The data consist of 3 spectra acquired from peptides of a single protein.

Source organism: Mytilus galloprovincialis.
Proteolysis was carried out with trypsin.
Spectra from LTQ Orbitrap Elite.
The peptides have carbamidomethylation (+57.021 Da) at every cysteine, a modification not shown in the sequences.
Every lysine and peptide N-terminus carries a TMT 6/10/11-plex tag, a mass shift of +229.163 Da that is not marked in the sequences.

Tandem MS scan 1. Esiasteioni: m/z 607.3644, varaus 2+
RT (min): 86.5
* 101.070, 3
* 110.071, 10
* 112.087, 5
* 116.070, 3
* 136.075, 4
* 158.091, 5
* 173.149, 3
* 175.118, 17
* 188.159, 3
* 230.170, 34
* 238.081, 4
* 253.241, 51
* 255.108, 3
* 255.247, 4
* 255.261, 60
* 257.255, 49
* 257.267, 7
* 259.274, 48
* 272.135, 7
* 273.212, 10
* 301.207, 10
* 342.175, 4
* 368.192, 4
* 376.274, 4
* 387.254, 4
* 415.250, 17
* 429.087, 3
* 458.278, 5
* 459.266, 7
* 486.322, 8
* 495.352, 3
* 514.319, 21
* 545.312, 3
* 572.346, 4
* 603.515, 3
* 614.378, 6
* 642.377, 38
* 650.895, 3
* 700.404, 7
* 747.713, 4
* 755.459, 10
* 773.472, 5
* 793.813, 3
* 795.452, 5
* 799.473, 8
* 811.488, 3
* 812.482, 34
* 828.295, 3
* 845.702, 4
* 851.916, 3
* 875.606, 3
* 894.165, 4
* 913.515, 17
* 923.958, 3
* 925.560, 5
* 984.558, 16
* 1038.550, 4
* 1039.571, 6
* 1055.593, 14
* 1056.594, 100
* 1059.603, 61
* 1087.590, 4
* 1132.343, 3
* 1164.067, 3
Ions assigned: 101.070 = immonium Q, 112.087 = immonium R-NH3, 158.091 = y1-NH3, 175.118 = y1, 230.170 = whole tag, 272.135 = y2-NH3, 273.212 = a1, 301.207 = b1, 342.175 = int. NVQ, 387.254 = a2, 415.250 = b2, 459.266 = y4, 486.322 = a3, 514.319 = b3, 572.346 = y5, 614.378 = a4, 642.377 = b4, 700.404 = y6, 755.459 = b5, 795.452 = b6-NH3, 799.473 = y7, 812.482 = b6, 913.515 = y8, 925.560 = b7
ID: ANVQLGLNR [secure]

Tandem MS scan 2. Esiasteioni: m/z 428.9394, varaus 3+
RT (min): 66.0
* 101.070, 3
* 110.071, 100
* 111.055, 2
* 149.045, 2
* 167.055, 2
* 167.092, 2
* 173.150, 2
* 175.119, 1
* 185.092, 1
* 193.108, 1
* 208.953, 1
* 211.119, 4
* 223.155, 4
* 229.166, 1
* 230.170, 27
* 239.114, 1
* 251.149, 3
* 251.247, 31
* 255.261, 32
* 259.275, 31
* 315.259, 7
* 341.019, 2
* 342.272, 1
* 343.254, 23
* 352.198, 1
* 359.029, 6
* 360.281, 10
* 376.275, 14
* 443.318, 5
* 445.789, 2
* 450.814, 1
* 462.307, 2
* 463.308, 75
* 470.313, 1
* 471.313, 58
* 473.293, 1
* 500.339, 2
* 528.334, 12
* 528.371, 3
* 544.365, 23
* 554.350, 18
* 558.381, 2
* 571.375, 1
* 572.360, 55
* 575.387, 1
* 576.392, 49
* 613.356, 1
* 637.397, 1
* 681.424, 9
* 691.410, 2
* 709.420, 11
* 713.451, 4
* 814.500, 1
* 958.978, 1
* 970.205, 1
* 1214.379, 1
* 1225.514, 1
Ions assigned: 101.070 = immonium Q, 110.071 = immonium H, 211.119 = int. TH-CO, 223.155 = y2-H2O²⁺, 230.170 = whole tag, 239.114 = int. TH, 251.149 = int. HL, 315.259 = a1, 343.254 = b1, 352.198 = int. THL, 376.275 = y1, 443.318 = a2, 463.308 = y2, 471.313 = b2, 544.365 = a3, 554.350 = b3-H2O, 558.381 = y3-H2O, 572.360 = b3, 576.392 = y3, 681.424 = a4, 691.410 = b4-H2O, 709.420 = b4, 713.451 = y4, 814.500 = y5
ID: LQTHLSK [secure]

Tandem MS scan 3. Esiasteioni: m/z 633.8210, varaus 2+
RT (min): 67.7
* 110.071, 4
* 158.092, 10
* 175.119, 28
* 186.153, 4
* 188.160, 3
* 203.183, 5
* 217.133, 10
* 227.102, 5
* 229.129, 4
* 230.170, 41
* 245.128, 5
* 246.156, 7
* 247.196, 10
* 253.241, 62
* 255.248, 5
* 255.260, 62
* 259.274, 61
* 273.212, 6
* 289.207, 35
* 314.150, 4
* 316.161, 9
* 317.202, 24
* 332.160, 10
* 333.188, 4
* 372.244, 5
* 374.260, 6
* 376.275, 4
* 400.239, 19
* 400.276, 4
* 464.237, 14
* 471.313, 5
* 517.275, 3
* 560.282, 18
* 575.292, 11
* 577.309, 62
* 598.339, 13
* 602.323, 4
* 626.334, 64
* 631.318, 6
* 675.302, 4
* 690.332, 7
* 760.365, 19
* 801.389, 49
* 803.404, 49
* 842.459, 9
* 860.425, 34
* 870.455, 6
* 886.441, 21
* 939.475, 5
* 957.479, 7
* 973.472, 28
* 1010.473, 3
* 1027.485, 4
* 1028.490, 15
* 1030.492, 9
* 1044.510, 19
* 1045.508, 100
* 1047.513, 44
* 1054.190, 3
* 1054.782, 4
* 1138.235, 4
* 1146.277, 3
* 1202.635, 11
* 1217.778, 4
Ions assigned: 158.092 = y1-NH3, 175.119 = y1, 229.129 = y2-NH3, 230.170 = whole tag, 246.156 = y2, 289.207 = a1, 314.150 = int. PFS-H2O, 316.161 = y3-NH3, 317.202 = b1, 332.160 = int. PFS, 333.188 = y3, 400.239 = b2-CH4SO, 464.237 = b2, 560.282 = y5-NH3, 577.309 = y5, 626.334 = b4-CH4SO, 690.332 = b4, 803.404 = y7, 870.455 = b6-CH4SO, 886.441 = y8-CH4SO
ID: SM[+15.9949]PEPFSAR [secure]

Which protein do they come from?
Tektin (MGAL_10B026084, A0A8B6GHQ1).

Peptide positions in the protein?
SMPEPFSAR (112-120), ANVQLGLNR (292-300), LQTHLSK (413-419).

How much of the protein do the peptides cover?
Of the 541 residues in the protein, the peptides cover 25, or 5%.